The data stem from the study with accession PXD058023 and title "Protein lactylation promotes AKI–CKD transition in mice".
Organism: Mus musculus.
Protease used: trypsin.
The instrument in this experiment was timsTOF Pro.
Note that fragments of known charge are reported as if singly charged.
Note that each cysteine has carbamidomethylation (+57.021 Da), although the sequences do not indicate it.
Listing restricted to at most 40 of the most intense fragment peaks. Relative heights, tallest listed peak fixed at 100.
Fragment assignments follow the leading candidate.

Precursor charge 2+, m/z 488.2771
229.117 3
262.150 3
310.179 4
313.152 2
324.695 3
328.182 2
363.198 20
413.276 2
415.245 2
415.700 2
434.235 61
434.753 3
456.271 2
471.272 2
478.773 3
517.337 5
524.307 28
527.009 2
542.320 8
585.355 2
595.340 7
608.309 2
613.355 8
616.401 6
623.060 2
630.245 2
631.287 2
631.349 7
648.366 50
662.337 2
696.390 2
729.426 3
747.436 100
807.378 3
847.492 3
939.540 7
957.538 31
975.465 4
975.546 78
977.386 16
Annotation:
ion	m/z
y_6	747.436
precursor	975.546
y_4	434.235
y_5	648.366
b_4-18	524.307
y_3	363.198
b_5	613.355
b_4	542.320
b_5-18	595.340
b_3-18	310.179
b_2	229.117
y_6-18	729.426
y_2	262.150
y_7-17^2+	415.245
VVK[hydroxyisobutyryl] internal	413.276
b_6-18	696.390
b_3	328.182
ID: EVVK[hydroxyisobutyryl]ATSR
Confidence: 0.90
Theoretical neutral mass: 974.5397 Da; Mass error: -0.0 ppm; Matched intensity: 77%; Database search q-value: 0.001; From protein: Phosphoglycerate kinase 1 (Pgk1, P09411); Protein positions: 358-365; Protein's organism: Mus musculus; Measured neutral mass: 974.540 Da; Specificity: one end was not made by the enzyme; Order not shown by the fragments: E1-V2, S7-R8